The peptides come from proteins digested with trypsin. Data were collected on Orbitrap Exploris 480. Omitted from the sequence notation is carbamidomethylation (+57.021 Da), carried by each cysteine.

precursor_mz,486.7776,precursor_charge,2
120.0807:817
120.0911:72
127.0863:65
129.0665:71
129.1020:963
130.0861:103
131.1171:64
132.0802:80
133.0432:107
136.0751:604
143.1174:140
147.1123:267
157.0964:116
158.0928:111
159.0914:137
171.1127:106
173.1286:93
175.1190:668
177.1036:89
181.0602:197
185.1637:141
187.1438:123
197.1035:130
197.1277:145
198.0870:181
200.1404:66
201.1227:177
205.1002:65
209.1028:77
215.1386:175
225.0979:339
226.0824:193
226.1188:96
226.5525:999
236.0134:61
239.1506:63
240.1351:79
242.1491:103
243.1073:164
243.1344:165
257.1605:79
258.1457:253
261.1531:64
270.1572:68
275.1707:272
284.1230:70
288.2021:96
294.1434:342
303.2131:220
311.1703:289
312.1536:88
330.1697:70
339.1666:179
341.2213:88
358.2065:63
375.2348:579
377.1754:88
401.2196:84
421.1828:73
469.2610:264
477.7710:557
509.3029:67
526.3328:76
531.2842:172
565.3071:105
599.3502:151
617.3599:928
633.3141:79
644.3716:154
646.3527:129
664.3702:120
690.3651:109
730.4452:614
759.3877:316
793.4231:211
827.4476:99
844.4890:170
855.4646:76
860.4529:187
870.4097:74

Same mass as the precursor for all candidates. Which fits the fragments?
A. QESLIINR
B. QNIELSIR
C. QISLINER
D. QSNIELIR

QNIELSIR (B). Count of matched b and y ions: 2 for A, 7 for B, 5 for C and 3 for D.

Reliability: near certain
Peak identities:
ion	m/z
y(1)-NH3	158.0928
y(1)	175.1190
b(2)-H2O	225.0979
b(2)-NH3	226.0824
b(2)	243.1073
y(2)	288.2021
b(3)-NH3	339.1666
y(3)-NH3	358.2065
y(3)	375.2348
prec-H2O 2+	477.7710
y(5)-H2O	599.3502
y(5)	617.3599
y(6)	730.4452
y(7)	844.4890